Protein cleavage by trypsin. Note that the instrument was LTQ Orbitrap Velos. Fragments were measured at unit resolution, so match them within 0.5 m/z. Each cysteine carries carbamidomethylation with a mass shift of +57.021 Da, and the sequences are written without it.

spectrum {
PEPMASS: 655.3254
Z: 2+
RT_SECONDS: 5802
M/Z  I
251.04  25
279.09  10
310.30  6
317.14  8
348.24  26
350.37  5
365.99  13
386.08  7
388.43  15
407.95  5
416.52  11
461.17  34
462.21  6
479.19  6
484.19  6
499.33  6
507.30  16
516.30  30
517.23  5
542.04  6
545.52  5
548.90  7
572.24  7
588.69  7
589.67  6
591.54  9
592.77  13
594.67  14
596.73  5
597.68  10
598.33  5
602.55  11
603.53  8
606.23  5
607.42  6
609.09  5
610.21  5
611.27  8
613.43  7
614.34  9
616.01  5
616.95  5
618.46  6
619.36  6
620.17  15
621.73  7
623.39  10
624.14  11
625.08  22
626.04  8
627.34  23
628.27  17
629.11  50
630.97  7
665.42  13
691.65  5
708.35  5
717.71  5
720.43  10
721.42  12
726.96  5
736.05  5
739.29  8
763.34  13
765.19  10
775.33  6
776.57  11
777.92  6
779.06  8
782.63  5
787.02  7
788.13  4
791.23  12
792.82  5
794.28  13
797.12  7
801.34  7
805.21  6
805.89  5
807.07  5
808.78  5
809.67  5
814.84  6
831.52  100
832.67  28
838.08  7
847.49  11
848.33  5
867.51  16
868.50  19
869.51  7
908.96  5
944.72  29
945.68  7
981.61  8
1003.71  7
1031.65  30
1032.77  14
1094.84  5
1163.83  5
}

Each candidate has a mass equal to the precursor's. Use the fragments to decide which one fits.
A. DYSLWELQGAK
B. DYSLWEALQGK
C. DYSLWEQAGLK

Candidate C, DYSLWEQAGLK. The counts of b and y ions that match are 12 for A, 12 for B and 14 for C.

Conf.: 99%
Fragment matches: a(2) at 251.04; b(2) at 279.09; b(3)-H2O at 348.24; b(3) at 365.99; y(4) at 388.43; y(7)^2+ at 416.52; b(4)-H2O at 461.17; b(4)-H2O 13C at 462.21; b(4) at 479.19; y(5)-NH3 at 499.33; y(5) at 516.30; y(5) 13C at 517.23; y(6)-H2O at 627.34; b(5) at 665.42; b(6) at 794.28; y(7) at 831.52; y(7) 13C at 832.67; y(8) at 944.72; y(8) 13C at 945.68; y(9) at 1031.65; y(9) 13C at 1032.77